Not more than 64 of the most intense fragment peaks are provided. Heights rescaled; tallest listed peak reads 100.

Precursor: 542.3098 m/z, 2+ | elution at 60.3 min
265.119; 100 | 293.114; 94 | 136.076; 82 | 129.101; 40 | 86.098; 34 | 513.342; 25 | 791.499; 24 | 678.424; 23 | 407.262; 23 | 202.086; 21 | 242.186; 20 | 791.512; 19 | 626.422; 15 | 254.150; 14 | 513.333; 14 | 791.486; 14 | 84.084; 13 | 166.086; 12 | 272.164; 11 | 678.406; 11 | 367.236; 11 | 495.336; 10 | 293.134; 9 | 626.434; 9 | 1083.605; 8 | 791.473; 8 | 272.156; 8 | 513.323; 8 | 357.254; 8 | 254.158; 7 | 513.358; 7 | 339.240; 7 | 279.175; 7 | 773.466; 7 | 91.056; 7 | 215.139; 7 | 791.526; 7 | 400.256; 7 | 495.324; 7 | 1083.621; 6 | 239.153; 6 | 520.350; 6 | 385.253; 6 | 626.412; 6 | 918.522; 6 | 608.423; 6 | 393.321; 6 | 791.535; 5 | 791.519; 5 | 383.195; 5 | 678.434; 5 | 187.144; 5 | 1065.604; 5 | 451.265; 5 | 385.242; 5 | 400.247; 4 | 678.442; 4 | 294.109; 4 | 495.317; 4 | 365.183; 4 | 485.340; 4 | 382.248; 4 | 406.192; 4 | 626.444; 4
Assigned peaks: 166.086: y1 +F, 279.175: y2 +L, 407.262: y3 +K, 520.350: y4 +I, 678.424: y6 +GT, 791.499: y7 +I, 293.114: b2 +YE, 406.192: b3 +I, 918.522: b8, 265.119: a2, 1083.605: precursor, 187.144: internal-TI-CO, 215.139: internal-TI, 242.186: internal-IK, 385.242: internal-IGTI, 400.256: internal-GTIK, 86.098: imm. L/I, 136.076: imm. Y
Candidates:
- YEIGTIKLF (confident, 99%)
Modifications: none; Calculated monoisotopic mass: 1082.6012 Da; Bond coverage: 6 of 8; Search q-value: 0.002; Source protein: Oxidoreductase NAD-binding domain-containing protein 1 (OXNAD1, Q96HP4); Measured neutral mass: 1082.605 Da; Order taken from the database: Y1-E2, G4-T5

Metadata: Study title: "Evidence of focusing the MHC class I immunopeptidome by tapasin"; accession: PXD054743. Biological source: Homo sapiens. Experimental condition: strain: LCL 721.220; material: B-lymphoblast cell line; genotype: HLA-B*44:02 with tapasin; extract: MHC class I immunoaffinity purified peptides, acid eluted; fraction: 5. Protease: none. The mass spectrometer used for acquisition was TripleTOF 5600.